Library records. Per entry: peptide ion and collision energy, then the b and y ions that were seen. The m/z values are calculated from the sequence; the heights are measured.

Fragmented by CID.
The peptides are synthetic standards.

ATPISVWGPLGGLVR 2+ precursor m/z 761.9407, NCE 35
270.145 1 b3
274.187 1 y2
356.229 1 y7++
383.229 2 b4
387.271 1 y3
444.293 3 y4
470.261 2 b5
477.780 1 y9++
501.314 5 y5
527.314 2 y10++
569.329 10 b6
614.398 1 y6
627.372 1 y12++
675.898 100 y13++
711.451 27 y7
726.422 2 y14++
755.409 1 b7
768.473 43 y8
812.430 9 b8
909.483 1 b9
954.552 56 y9
1022.567 2 b10
1053.620 7 y10
1079.588 2 b11
1136.610 1 b12
1140.652 11 y11
1249.694 1 b13
1253.736 1 y12
1348.762 2 b14
1350.789 1 y13

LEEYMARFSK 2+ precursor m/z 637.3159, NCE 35
234.145 7 y2
243.134 39 b2
304.679 1 y5++
370.200 2 y6++
372.177 25 b3
381.213 17 y3
447.213 3 b7++
451.731 18 y7++
516.253 100 y8++
520.747 4 b8++
535.240 13 b4
537.314 30 y4
564.263 5 b9++
580.774 62 y9++
608.352 77 y5
666.280 2 b5
737.317 3 b6
739.392 85 y6
893.419 26 b7
902.455 87 y7
1031.498 89 y8
1040.487 20 b8
1127.519 32 b9
1160.541 7 y9

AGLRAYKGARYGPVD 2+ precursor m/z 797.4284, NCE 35
242.150 1 b3
330.166 3 y3
387.187 2 y4
389.198 3 y7++
398.251 9 b4
409.238 2 b8++
444.756 1 b9++
469.288 4 b5
522.807 17 b10++
550.251 5 y5
563.288 1 y10++
598.807 3 y11++
604.338 14 b11++
632.352 8 b6
681.375 11 b13++
706.352 6 y6
730.910 100 b14++
733.399 9 y13++
760.446 15 b7
777.389 9 y7
817.468 4 b8
834.410 19 y8
888.505 7 b9
962.505 8 y9
1044.606 3 b10
1125.569 11 y10
1196.606 17 y11
1207.669 1 b11
1361.744 1 b13

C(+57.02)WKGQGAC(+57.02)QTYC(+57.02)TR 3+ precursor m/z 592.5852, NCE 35
175.119 4 y1
218.602 1 y3++
238.110 1 b3++
266.620 1 b4++
276.167 12 y2
300.134 6 y4++
330.650 4 b5++
347.117 12 b2
350.658 6 y5++
359.160 2 b6++
394.679 18 b7++
414.687 13 y6++
436.197 53 y3
474.694 32 b8++
475.212 18 b3
494.702 49 y7++
530.221 27 y8++
532.234 7 b4
538.724 64 b9++
558.732 18 y9++
589.247 1 b10++
599.261 79 y4
651.272 8 y11++
660.292 20 b5
670.779 6 b11++
700.308 100 y5
715.319 32 y12++
717.314 9 b6
750.794 7 b12++
788.351 56 b7
801.318 7 b13++
808.359 4 y13++
828.367 65 y6
948.381 17 b8
988.398 18 y7
1059.435 2 y8
1076.440 3 b9
1116.456 1 y9
1177.488 2 b10
1340.551 1 b11

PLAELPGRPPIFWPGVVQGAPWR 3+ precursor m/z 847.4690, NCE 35
282.181 2 b3
357.688 1 y6++
361.198 1 y2
407.222 1 y7++
411.224 6 b4
417.745 1 b8++
458.251 3 y3
466.272 1 b9++
485.267 1 y9++
514.798 1 b10++
524.308 12 b5
529.288 1 y4
533.793 12 y10++
571.340 1 b11++
586.310 4 y5
621.361 1 b6
626.833 4 y11++
644.874 5 b12++
678.382 1 b7
700.367 1 y12++
714.368 5 y6
737.914 15 b13++
786.440 3 b14++
805.436 1 y14++
813.437 5 y7
834.483 5 b8
864.485 3 b16++
912.505 1 y8
914.019 2 b17++
931.536 1 b9
932.012 1 y16++
960.523 3 y17++
969.526 3 y9
978.049 2 b18++
1006.559 2 b19++
1009.050 100 y18++
1028.589 1 b10
1042.078 3 b20++
1065.592 15 y19++
1066.579 23 y10
1090.604 1 b21++
1130.113 12 y20++
1141.673 2 b11
1165.631 29 y21++
1183.644 1 b22++
1222.173 1 y22++
1252.659 2 y11
1288.741 3 b12
1399.727 1 y12
1474.821 4 b13
1512.811 1 y13
1571.873 1 b14
1609.864 1 y14
1706.917 1 y15
1727.963 1 b16
1827.032 1 b17
1863.018 1 y16

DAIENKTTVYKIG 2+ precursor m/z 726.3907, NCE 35
300.155 6 b3
317.218 9 y3
336.172 1 b6++
386.695 1 b7++
391.226 1 y7++
429.198 4 b4
437.219 1 b8++
455.274 1 y8++
480.282 11 y4
486.753 1 b9++
512.295 3 y9++
543.241 3 b5
568.285 3 b10++
576.817 4 y10++
579.350 4 y5
632.333 5 b11++
633.359 9 y11++
668.877 32 y12++
671.336 10 b6
680.398 34 y6
688.875 100 b12++
772.384 6 b7
781.445 8 y7
873.431 5 b8
909.540 5 y8
972.500 28 b9
1023.583 12 y9
1135.563 34 b10
1152.626 10 y10
1263.658 10 b11
1265.710 1 y11
1336.747 1 y12
1376.742 1 b12

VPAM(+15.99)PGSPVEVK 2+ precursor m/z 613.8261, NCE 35
197.128 2 b2
246.181 11 y2
268.166 4 b3
358.203 1 y7++
375.224 2 y3
406.729 3 y8++
415.201 23 b4
474.292 1 y4
480.247 7 y9++
512.254 1 b5
515.766 2 y10++
564.292 81 y11++
569.275 1 b6
571.345 6 y5
656.307 4 b7
658.377 2 y6
715.398 4 y7
753.360 1 b8
812.451 100 y8
852.428 5 b9
959.487 9 y9
981.471 25 b10
1030.524 14 y10
1080.539 7 b11
1127.577 1 y11

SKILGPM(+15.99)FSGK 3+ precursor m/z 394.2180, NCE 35
146.087 1 y3++
147.113 1 y1
165.113 1 b3++
204.134 1 y2
216.134 10 b2
219.621 1 y4++
221.655 1 b4++
250.166 1 b5++
291.166 2 y3
293.139 1 y5++
298.692 2 b6++
329.218 4 b3
341.665 17 y6++
370.176 100 y7++
372.210 6 b7++
426.718 15 y8++
438.235 13 y4
442.302 33 b4
445.744 1 b8++
483.260 26 y9++
489.260 1 b9++
499.324 9 b5
547.307 3 y10++
585.270 5 y5
596.377 1 b6
682.323 1 y6
739.344 4 y7
743.412 1 b7
852.428 1 y8
890.480 1 b8
965.512 1 y9

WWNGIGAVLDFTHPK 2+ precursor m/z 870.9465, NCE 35
244.166 1 y2
373.166 12 b2
381.224 5 y3
429.229 1 y7++
482.272 4 y4
487.209 5 b3
514.282 2 y9++
542.793 2 y10++
544.230 30 b4
599.335 2 y11++
629.341 31 y5
657.314 17 b5
684.867 11 y13++
714.336 8 b6
744.367 23 y6
749.367 8 b13++
785.373 13 b7
797.894 6 b14++
857.452 35 y7
884.441 3 b8
956.520 23 y8
997.525 4 b9
1027.557 21 y9
1084.579 100 y10
1112.552 10 b10
1197.663 10 y11
1254.684 18 y12
1259.621 3 b11
1360.668 3 b12
1368.727 25 y13
1497.727 16 b13
1554.806 1 y14
1594.780 3 b14

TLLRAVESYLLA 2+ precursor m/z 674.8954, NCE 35
203.139 3 y2
215.139 1 b2
316.223 2 y3
328.223 1 b3
392.240 1 b7++
435.756 1 b8++
479.286 1 y4
484.324 1 b4
511.287 1 y9++
517.287 7 b9++
555.361 1 b5
566.318 5 y5
567.830 1 y10++
573.830 64 b10++
624.372 1 y11++
630.372 100 b11++
654.430 5 b6
695.361 2 y6
783.472 6 b7
794.429 1 y7
865.467 1 y8
870.504 3 b8
1021.568 1 y9
1033.568 10 b9
1134.652 1 y10
1146.652 31 b10
1259.736 1 b11

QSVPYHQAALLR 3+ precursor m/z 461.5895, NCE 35
175.119 1 y1
201.147 1 y3++
216.098 1 b2
236.666 1 y4++
272.184 1 y5++
288.203 2 y2
315.166 2 b3
336.214 2 y6++
356.674 100 b6++
401.287 3 y3
404.743 6 y7++
412.219 2 b4
420.704 1 b7++
472.324 5 y4
486.275 8 y8++
491.741 1 b9++
534.801 67 y9++
543.361 6 y5
548.283 1 b10++
575.282 1 b5
584.335 10 y10++
627.851 3 y11++
671.420 5 y6
712.341 1 b6
808.479 1 y7
840.400 1 b7
971.542 1 y8